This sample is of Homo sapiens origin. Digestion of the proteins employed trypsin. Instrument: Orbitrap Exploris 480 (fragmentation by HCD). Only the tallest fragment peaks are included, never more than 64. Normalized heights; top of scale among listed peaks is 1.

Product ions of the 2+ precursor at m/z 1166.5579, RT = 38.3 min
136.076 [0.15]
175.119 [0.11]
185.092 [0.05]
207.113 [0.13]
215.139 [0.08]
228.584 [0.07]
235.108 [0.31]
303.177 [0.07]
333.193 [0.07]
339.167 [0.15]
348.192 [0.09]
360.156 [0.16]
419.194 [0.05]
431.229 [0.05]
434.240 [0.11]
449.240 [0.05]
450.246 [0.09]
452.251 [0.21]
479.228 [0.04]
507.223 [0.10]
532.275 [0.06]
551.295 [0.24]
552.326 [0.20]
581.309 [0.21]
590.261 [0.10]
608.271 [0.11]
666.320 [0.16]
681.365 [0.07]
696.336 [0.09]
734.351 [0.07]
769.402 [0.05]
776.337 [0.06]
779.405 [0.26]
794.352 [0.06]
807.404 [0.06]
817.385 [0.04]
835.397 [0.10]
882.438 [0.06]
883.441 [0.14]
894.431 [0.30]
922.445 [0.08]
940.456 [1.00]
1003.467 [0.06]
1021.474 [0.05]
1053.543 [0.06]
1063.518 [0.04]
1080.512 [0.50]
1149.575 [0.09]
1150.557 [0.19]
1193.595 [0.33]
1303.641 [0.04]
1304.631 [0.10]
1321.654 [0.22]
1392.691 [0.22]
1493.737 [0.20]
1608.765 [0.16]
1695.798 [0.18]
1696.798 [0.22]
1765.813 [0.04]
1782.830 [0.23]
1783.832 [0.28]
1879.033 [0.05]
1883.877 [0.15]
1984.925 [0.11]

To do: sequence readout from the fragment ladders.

The precursor at m/z 1166.5579 with charge 2+ has a neutral mass of 2331.101 Da.

With water plus a proton (19.018) as the starting point, the y ladder from the C-terminus reads:
y1 175.119: +156.101 = R
y2 303.177: +128.058 = Q
y3 450.246: +147.069 = F
y4 551.295: +101.049 = T
y5 666.320: +115.025 = D
y6 779.405: +113.085 = L/I
y7 894.431: +115.026 = D
y8 1080.512: +186.081 = W
y9 1193.595: +113.083 = L/I
y10 1321.654: +128.059 = Q
y11 1392.691: +71.037 = A
y12 1493.737: +101.046 = T
y13 1608.765: +115.028 = D
y14 1695.798: +87.033 = S
y15 1782.830: +87.032 = S
y16 1883.877: +101.047 = T
y17 1984.925: +101.048 = T
Interval from the last y ion to the full peptide (MH+): 347.18 = residues left unassigned

The b series goes from the N-terminus, and its starting value is a proton (1.007):
b2 235.108: +234.101 = a gap (could be A + Y, or F + S, or H + P, in either order)
b3 348.192: +113.084 = L/I
b4 449.240: +101.048 = T

These steps get as far as {234.101}LTTSSDTAQLWDLDTFQR, leaving the gaps open. Read L as L or I.

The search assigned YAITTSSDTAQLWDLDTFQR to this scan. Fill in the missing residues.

YA accounts for the 234.101 gap (calc. 234.100).
Peptide mass: 2331.102 Da (calculated).

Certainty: 99%
Identified fragments:
mz,ion
1080.512,y8
1193.595,y9
235.108,b2
894.431,y7
1783.832,y15 13C
779.405,y6
551.295,y4
1782.830,y15
1321.654,y10
1696.798,y14 13C
1392.691,y11
1493.737,y12
1695.798,y14
666.320,y5
1608.765,y13
1883.877,y16
136.076,immonium Y
207.113,a2
175.119,y1
1984.925,y17
1304.631,y10-NH3
450.246,y3
348.192,b3
215.139,internal IT
303.177,y2
532.275,b5-H2O
449.240,b4
431.229,b4-H2O
1765.813,y15-NH3
1303.641,y10-H2O